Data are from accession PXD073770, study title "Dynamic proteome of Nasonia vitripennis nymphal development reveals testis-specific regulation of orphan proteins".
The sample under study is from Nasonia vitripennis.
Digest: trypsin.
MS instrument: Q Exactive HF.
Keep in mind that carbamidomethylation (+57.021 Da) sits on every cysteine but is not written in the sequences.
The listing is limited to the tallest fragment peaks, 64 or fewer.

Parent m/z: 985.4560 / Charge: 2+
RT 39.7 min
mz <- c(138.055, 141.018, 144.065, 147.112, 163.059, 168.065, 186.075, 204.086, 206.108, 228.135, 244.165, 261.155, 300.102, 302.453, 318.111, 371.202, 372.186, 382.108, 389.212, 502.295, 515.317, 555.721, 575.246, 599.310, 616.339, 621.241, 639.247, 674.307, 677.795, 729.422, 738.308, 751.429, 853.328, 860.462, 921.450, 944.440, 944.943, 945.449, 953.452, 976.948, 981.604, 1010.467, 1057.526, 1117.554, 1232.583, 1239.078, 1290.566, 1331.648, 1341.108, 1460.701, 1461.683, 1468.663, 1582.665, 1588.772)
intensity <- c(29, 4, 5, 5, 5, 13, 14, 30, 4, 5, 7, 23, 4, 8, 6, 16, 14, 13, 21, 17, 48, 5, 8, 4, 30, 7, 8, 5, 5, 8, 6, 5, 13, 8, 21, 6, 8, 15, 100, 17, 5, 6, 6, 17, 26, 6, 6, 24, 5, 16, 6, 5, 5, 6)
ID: M(+15.99)SM(+15.99)KEVDEQMLNIQNK
Assignment confidence: high
Modified residues: oxidation on M1 and oxidation on M3
Calculated mass: 1968.8955 Da
Mass error: +1.0 ppm
Bond coverage: 12 of 15
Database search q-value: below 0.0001
Residues whose order the peaks leave open: M1-M3, E8-Q9
Assignments: 147.112: y(1)+, 261.155: y(2)+, 389.212: y(3)+, 502.295: y(4)+, 616.339: y(5)+, 729.422: y(6)+, 860.462: y(7)+, 1117.554: y(9)+, 1232.583: y(10)+, 1331.648: y(11)+, 1460.701: y(12)+, 1588.772: y(13)+, 382.108: b(3)+, 639.247: b(5)+, 738.308: b(6)+, 853.328: b(7)+, 555.721: b(9)++, 621.241: b(10)++, 677.795: b(11)++, 371.202: y(3)-H2O+, 372.186: y(3)-NH3+, 599.310: y(5)-NH3+, 318.111: b(3)-CH4SO+, 575.246: b(5)-CH4SO+, 1290.566: b(11)-CH4SO+, 953.452: prec-CH4SO++, 976.948: prec-NH3++, 228.135: int. LN